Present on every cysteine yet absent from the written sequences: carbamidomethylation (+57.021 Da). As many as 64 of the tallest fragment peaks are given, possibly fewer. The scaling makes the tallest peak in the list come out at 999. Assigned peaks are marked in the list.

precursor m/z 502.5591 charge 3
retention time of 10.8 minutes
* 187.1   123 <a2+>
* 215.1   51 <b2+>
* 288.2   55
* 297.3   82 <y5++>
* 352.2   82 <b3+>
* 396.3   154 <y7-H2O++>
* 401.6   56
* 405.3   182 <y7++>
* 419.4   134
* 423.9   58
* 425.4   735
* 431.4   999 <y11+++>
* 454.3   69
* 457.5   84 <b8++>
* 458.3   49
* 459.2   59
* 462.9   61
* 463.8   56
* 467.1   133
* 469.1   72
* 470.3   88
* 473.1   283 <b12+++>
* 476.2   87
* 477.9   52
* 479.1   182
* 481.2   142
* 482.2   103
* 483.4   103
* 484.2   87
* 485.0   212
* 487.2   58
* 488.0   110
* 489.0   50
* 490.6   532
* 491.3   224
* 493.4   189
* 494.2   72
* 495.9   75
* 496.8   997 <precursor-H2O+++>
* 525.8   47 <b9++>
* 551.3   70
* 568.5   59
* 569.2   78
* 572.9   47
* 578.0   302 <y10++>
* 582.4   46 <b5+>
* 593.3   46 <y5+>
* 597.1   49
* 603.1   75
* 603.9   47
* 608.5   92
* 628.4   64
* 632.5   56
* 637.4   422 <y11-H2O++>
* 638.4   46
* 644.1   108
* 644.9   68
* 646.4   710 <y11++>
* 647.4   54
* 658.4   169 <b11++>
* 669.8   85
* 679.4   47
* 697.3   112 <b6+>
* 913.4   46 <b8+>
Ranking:
  TLHTEDTDHQHTA, almost certain
Calculated monoisotopic mass: 1504.6542 Da
Mass error: +0.8 ppm
Intensity explained: 50%
Bond coverage: 8 of 12
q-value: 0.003
Specificity: one end was not made by the enzyme
Residues whose order the peaks leave open: T1-L2, T4-E5, T7-D8, Q10-H11

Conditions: Sample conditions: run type: standard; material: synthetic tryptic peptide pool. The spectra come from Orbitrap Fusion ETD, and fragmentation was by CID. Fragment masses are of low resolution, good to about 0.5 m/z. The sample consists of synthetic peptides.